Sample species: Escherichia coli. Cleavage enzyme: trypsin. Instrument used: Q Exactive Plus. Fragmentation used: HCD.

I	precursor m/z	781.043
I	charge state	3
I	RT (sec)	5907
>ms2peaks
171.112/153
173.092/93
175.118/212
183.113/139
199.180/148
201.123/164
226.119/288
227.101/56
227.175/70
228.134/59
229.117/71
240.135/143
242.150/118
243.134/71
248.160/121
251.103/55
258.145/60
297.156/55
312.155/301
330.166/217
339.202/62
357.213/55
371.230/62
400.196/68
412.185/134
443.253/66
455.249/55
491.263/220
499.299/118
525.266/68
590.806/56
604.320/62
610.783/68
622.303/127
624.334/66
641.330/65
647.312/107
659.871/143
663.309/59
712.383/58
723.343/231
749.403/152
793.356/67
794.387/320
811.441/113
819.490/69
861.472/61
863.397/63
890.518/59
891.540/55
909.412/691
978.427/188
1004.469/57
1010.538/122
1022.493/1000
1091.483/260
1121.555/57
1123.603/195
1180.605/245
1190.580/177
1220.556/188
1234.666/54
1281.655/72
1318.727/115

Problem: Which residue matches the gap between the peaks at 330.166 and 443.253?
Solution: They sit 113.087 apart, and that matches leucine or isoleucine (L/I) (residue mass 113.084).

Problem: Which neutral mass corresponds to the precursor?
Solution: 2340.107 Da; that is (m/z − 1.00728) times 3.

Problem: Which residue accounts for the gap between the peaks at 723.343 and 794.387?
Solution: The distance between the peaks is 71.044, which fits the residue mass of alanine (A), 71.037.

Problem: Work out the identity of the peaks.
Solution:
248.160  y2
491.263  y4
622.303  y5
723.343  y6
794.387  y7
909.412  y8
1022.493  y9
1121.555  y10
201.123  b2
330.166  b3
443.253  b4
1220.556  b11
183.113  b2-H2O
312.155  b3-H2O
171.112  LG internal
173.092  AT internal
229.117  LD internal
243.134  EL internal
251.103  YS internal

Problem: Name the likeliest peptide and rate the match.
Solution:
#1 LSELGNQYSNNVLDATMGWTK (secure, 99%)

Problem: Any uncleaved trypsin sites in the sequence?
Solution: The peptide contains none.

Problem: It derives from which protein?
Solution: Oligopeptidase A (prlC, P27298), residues 159 to 179.

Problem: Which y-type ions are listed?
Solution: y2, y4, y5, y6, y7, y8, y9 and y10.